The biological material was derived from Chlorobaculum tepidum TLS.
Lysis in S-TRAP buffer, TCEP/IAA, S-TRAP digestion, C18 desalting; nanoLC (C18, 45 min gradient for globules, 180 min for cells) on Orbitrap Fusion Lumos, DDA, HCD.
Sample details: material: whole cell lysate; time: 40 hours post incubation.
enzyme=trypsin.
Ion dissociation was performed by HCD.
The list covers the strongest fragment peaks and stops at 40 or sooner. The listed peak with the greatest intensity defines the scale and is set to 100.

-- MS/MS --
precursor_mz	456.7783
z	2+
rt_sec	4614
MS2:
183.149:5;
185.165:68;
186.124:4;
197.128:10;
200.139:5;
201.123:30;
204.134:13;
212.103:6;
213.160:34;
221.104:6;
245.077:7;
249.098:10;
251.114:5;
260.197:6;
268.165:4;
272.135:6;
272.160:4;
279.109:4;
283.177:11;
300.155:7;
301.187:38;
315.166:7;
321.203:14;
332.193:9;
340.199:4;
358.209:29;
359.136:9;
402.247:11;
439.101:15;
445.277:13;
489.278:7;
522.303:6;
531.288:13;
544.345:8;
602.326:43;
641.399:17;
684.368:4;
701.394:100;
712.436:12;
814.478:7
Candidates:
* SIAPVLQGK - secure
Mods: none
Elemental formula: C41H73N11O12
Precursor error: -2.2 ppm
Share of listed intensity explained: 22%
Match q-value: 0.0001
Measured neutral mass: 911.542 Da
Assigned peaks: 186.124 y_2-H2O+, 201.123 b_2+, 204.134 y_2+, 268.165 internal APV, 272.160 b_3+, 315.166 y_3-NH3+, 321.203 y_6++, 332.193 y_3+, 445.277 y_4+, 544.345 y_5+, 641.399 y_6+, 712.436 y_7+
Probably co-isolated: VIVAELNR/2 at m/z 457.28, with 213.160 b_2+, 402.247 y_3+, 531.288 y_4+, 602.326 y_5+, 701.394 y_6+, 814.478 y_7+